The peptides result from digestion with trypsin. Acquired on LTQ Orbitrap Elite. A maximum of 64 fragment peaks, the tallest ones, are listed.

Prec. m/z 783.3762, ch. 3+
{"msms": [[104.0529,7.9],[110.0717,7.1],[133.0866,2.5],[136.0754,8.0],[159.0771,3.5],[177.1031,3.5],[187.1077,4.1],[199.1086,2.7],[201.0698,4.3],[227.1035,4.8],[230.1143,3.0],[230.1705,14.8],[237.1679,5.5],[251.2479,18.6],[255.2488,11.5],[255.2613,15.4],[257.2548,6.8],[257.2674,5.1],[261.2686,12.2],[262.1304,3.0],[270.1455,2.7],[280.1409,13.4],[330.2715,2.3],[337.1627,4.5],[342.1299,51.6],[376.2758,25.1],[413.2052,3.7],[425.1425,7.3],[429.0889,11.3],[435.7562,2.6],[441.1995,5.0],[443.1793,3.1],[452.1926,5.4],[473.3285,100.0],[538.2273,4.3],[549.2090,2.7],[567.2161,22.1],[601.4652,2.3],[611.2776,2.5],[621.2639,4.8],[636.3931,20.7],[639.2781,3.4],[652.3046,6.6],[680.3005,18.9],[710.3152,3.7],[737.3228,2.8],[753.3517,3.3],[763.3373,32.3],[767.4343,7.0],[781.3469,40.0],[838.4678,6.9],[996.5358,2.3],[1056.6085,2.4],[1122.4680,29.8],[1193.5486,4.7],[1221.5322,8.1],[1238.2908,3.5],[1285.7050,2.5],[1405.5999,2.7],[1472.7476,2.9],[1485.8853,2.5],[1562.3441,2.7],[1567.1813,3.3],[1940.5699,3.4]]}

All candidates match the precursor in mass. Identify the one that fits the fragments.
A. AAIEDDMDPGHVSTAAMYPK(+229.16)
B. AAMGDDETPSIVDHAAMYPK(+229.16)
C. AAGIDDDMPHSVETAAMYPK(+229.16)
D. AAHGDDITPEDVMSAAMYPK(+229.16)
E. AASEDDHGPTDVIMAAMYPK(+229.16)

The answer is D, AAHGDDITPEDVMSAAMYPK(+229.16). Series b and y, matched ions: 6 for A, 6 for B, 6 for C, 16 for D and 7 for E.

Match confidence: 99%
Annotation: 376.28 = y1, 473.33 = y2, 237.17 = y2^2, 636.39 = y3, 767.43 = y4, 838.47 = y5, 996.54 = y7, 280.14 = b3, 337.16 = b4, 452.19 = b5, 567.22 = b6, 680.30 = b7, 781.35 = b8, 1122.47 = b11, 1221.53 = b12, 611.28 = b12^2, 262.13 = b3-H2O, 549.21 = b6-H2O, 763.34 = b8-H2O, 652.30 = a7, 753.35 = a8, 1193.55 = a12, 159.08 = internal-SA, 199.11 = internal-TP, 227.10 = internal-PE, 230.11 = internal-SAA, 342.13 = internal-PED, 425.14 = internal-HGDD, 441.20 = internal-PEDV, 443.18 = internal-TPED, 104.05 = immonium M, 110.07 = immonium H, 136.08 = immonium Y, 230.17 = tag ion